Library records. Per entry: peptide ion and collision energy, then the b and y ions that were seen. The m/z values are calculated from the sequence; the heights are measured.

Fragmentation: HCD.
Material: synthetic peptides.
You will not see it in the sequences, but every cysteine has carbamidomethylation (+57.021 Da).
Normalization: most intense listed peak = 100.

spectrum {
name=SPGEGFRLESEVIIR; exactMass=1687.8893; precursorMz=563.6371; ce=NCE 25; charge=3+
m/z  intensità  assegnazione
175.119  2  y1
185.092  13  b2
242.114  4  b3
288.203  2  y2
371.156  8  b4
401.287  2  y3
487.241  7  b9²⁺
500.355  4  y4
530.757  1  b10²⁺
595.278  3  b11²⁺
629.398  1  y5
631.367  6  y10²⁺
659.878  42  y11²⁺
716.430  4  y6
724.399  14  y12²⁺
752.910  100  y13²⁺
757.896  1  b14²⁺
801.436  7  y14²⁺
1189.548  1  b11
}

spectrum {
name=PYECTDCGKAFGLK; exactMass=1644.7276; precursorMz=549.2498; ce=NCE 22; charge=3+
m/z  intensità  assegnazione
147.113  13  y1
260.197  2  y2
261.123  26  b2
360.724  2  y7²⁺
390.166  8  b3
440.739  33  y8²⁺
498.253  4  y9²⁺
535.324  6  y5
591.731  3  b10²⁺
628.792  27  y11²⁺
663.419  2  y6
693.313  100  y12²⁺
720.440  4  y7
750.318  5  b13²⁺
766.271  12  b6
774.845  71  y13²⁺
880.471  3  y8
926.302  2  b7
1096.546  2  y10
}

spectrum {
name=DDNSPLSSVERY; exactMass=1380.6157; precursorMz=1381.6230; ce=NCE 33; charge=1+
m/z  intensità  assegnazione
231.061  1  b2
338.182  38  y2
345.104  3  b3
432.136  12  b4
467.225  4  y3
529.189  4  b5
566.293  5  y4
642.273  6  b6
653.325  5  y5
729.305  4  b7
740.357  6  y6
816.337  3  b8
950.494  15  y8
1037.526  8  y9
1151.569  100  y10
1200.549  12  b11
1266.596  49  y11
}